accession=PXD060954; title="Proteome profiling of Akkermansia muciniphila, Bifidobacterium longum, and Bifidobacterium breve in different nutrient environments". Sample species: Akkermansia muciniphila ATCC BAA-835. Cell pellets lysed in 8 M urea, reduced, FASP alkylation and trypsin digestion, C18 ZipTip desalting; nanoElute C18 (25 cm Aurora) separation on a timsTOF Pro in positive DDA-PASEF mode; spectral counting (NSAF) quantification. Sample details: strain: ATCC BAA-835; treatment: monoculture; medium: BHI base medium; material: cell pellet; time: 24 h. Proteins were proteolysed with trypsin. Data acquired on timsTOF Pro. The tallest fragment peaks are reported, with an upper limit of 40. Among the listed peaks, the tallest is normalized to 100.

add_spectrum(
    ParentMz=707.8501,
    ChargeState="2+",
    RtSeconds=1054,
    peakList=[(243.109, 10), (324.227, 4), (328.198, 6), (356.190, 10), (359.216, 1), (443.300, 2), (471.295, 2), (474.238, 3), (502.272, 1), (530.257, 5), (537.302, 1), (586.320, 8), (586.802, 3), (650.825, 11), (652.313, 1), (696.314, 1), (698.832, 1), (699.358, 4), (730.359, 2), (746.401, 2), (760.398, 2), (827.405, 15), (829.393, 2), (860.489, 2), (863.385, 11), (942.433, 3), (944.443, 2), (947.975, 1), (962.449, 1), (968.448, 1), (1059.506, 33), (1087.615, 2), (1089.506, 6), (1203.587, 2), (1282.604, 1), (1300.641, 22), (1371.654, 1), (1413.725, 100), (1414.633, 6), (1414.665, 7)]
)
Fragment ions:
y(9) 1059.51
y(12) 1300.64
y(12)(2+) 650.83
y(7) 863.39
b(4) 356.19
b(3) 243.11
a(4) 328.20
y(9)(2+) 530.26
y(10)(2+) 586.80
y(8)-18 944.44
y(8) 962.45
Top hit: NAGIPVPDEAFER [0.90]
PTMs: none
Monoisotopic mass: 1413.6888 Da
Precursor error: -2.3 ppm
Share of listed intensity explained: 38%
Backbone bonds with an ion: 5 of 12
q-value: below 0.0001
From protein: Squalene-hopene cyclase-like protein (Amuc_1987, B2UNT2)
Protein's organism: Akkermansia muciniphila
Precursor neutral mass: 1413.686 Da
Stretches of unproven order: A2-G3, P7-R13
Another precursor seems to contribute: LPIFDPNNNGGVR, charge 2, m/z 706.87; its peaks: b(3) 324.23, b(4) 471.30, y(5) 502.27, b(5) 586.32, y(7) 730.36, y(8) 827.41, y(9) 942.43, y(10) 1089.51